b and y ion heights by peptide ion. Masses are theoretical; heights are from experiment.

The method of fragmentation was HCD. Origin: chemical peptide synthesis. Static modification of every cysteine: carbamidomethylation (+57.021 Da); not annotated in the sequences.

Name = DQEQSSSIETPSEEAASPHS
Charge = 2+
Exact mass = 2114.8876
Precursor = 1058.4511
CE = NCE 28
243.109|155 = y2
244.093|302 = b2
340.162|312 = y3
373.135|219 = b3
427.194|161 = y4
498.231|79 = y5
501.194|184 = b4
569.268|163 = y6
588.226|166 = b5
675.258|68 = b6
698.310|93 = y7
762.290|42 = b7
872.387|40 = y17^2+
875.374|37 = b8
914.385|35 = y9
1004.417|73 = b9
1011.438|1000 = y10
1105.464|69 = b10
1112.485|479 = y11
1241.528|457 = y12
1354.612|115 = y13
1441.644|97 = y14
1528.676|55 = y15

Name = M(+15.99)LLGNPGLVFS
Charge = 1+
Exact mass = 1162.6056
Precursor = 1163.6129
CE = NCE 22
261.127|9 = b2
374.211|18 = b3
431.232|4 = b4
545.275|145 = b5
619.345|1000 = y6
642.328|26 = b6
699.349|46 = b7
733.388|66 = y7
790.409|87 = y8
812.433|333 = b8
903.493|60 = y9
911.502|729 = b9
1058.570|358 = b10

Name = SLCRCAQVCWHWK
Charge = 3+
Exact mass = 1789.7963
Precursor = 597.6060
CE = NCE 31
147.113|159 = y1
201.123|270 = b2
328.669|22 = y4^2+
333.192|394 = y2
339.147|40 = b5^2+
374.665|79 = b6^2+
408.684|157 = y5^2+
438.694|195 = b7^2+
458.218|79 = y6^2+
470.251|265 = y3
488.229|63 = b8^2+
517.255|48 = b4
522.248|16 = y7^2+
568.244|15 = b9^2+
656.330|279 = y4
661.284|23 = b10^2+
677.286|114 = b5
715.832|199 = y10^2+
729.813|57 = b11^2+
748.323|280 = b6
795.847|1000 = y11^2+
816.361|667 = y5
822.853|24 = b12^2+
852.389|59 = y12^2+
876.381|438 = b7
915.429|422 = y6
975.450|137 = b8
1043.488|76 = y7
1114.525|22 = y8
1135.481|49 = b9
1321.560|48 = b10

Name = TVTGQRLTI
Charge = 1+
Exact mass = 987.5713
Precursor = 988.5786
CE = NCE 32
201.123|161 = b2
302.171|190 = b3
487.251|167 = b5
502.335|118 = y4
643.352|1000 = b6
687.415|182 = y6
756.436|218 = b7
788.462|179 = y7
857.484|358 = b8
887.531|96 = y8

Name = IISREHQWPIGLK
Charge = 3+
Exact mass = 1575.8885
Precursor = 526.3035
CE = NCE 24
147.113|131 = y1
227.175|131 = b2
260.197|23 = y2
317.218|39 = y3
357.221|16 = y6^2+
368.709|77 = b6^2+
421.250|81 = y7^2+
432.738|328 = b7^2+
525.778|230 = b8^2+
527.355|245 = y5
574.304|34 = b9^2+
599.351|28 = b5
630.846|21 = b10^2+
659.357|111 = b11^2+
675.867|1000 = y11^2+
713.434|189 = y6
715.899|109 = b12^2+
732.410|385 = y12^2+
736.410|233 = b6
841.493|47 = y7
864.469|59 = b7
1050.548|33 = b8

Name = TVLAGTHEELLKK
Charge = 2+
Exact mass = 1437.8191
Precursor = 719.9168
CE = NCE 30
147.113|268 = y1
201.123|944 = b2
275.208|221 = y2
314.207|403 = b3
385.245|36 = b4
501.376|56 = y4
527.798|76 = y9^2+
563.317|269 = y10^2+
619.859|1000 = y11^2+
630.419|51 = y5
669.393|76 = y12^2+
896.520|226 = y7
938.458|166 = b9
997.568|126 = y8
1051.542|265 = b10
1054.589|555 = y9
1125.626|497 = y10
1164.626|308 = b11
1238.710|463 = y11

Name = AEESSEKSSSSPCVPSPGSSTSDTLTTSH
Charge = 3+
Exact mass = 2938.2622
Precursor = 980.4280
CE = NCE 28
156.077|117 = y1
201.087|177 = b2
243.109|69 = y2
330.130|65 = b3
344.156|60 = y3
417.162|43 = b4
445.204|162 = y4
555.233|58 = b11^2+
645.794|1000 = y13^2+
659.336|112 = y6
683.775|96 = b13^2+
689.310|153 = y14^2+
733.309|76 = b14^2+
737.836|404 = y15^2+
761.331|86 = b7
848.363|74 = b8
861.395|136 = y8
915.912|57 = y18^2+
935.395|78 = b9
962.443|251 = y9
1022.427|64 = b10
1049.475|151 = y10
1109.459|322 = b11
1136.507|150 = y11
1193.528|131 = y12
1290.581|419 = y13
1366.543|80 = b13
1377.613|104 = y14
1465.611|211 = b14
1474.666|764 = y15
1649.696|45 = b16

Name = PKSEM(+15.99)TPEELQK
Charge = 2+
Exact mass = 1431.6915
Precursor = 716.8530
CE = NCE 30
147.113|298 = y1
226.155|882 = b2
275.171|279 = y2
313.187|160 = b3
388.255|236 = y3
442.230|62 = b4
517.298|192 = y4
523.229|205 = b9^2+
579.771|122 = b10^2+
589.265|40 = b5
643.800|135 = b11^2+
668.327|519 = y11^2+
690.313|240 = b6
743.393|644 = y6
844.441|247 = y7
916.408|111 = b8
991.477|260 = y8
1045.451|313 = b9
1120.519|164 = y9
1158.535|412 = b10
1207.551|1000 = y10
1286.593|158 = b11

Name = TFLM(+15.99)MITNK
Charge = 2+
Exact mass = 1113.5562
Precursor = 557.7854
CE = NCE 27
147.113|66 = y1
249.123|617 = b2
261.156|94 = y2
362.203|336 = y3
362.207|336 = b3
377.185|30 = y6^2+
433.727|445 = y7^2+
475.287|91 = y4
507.262|175 = y8^2+
509.243|61 = b4
606.328|280 = y5
640.283|62 = b5
753.363|540 = y6
753.367|540 = b6
854.415|11 = b7
866.447|1000 = y7
1013.516|55 = y8

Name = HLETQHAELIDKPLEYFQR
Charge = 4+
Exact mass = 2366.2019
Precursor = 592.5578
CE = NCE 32
175.119|256 = y1
251.150|347 = b2
303.178|63 = y2
373.683|602 = b6^2+
380.193|51 = b3
409.201|257 = b7^2+
450.246|178 = y3
473.723|792 = b8^2+
476.748|482 = y7^2+
481.241|41 = b4
504.932|161 = b13^3+
530.265|623 = b9^2+
540.795|143 = y8^2+
541.291|76 = y13^3+
542.626|39 = b14^3+
585.641|76 = b15^3+
586.807|115 = b10^2+
586.977|145 = y14^3+
598.309|59 = y9^2+
609.299|448 = b5
613.309|498 = y4
644.320|330 = b11^2+
654.851|90 = y10^2+
663.346|80 = y16^3+
706.360|150 = y17^3+
708.367|107 = b12^2+
711.393|163 = y11^2+
742.352|779 = y5
744.055|100 = y18^3+
746.358|86 = b6
775.914|270 = y12^2+
811.433|327 = y13^2+
855.436|490 = y6
879.962|75 = y14^2+
946.438|65 = b8
952.489|1000 = y7
1059.522|65 = b9
1080.584|57 = y8
1195.611|141 = y9

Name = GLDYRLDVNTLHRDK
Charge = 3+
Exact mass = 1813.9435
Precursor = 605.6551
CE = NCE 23
147.113|270 = y1
171.113|152 = b2
262.140|58 = y2
278.154|129 = y4^2+
286.140|55 = b3
334.696|128 = y5^2+
385.219|163 = y6^2+
418.241|152 = y3
442.241|134 = y7^2+
491.775|1000 = y8^2+
523.767|85 = b9^2+
549.289|138 = y9^2+
555.300|768 = y4
574.291|237 = b10^2+
668.384|241 = y5
765.413|228 = y12^2+
769.432|129 = y6
777.413|47 = b13^2+
822.926|300 = y13^2+
833.415|483 = b7
834.926|151 = b14^2+
883.474|56 = y7
932.484|115 = b8
1046.526|123 = b9
1147.574|84 = b10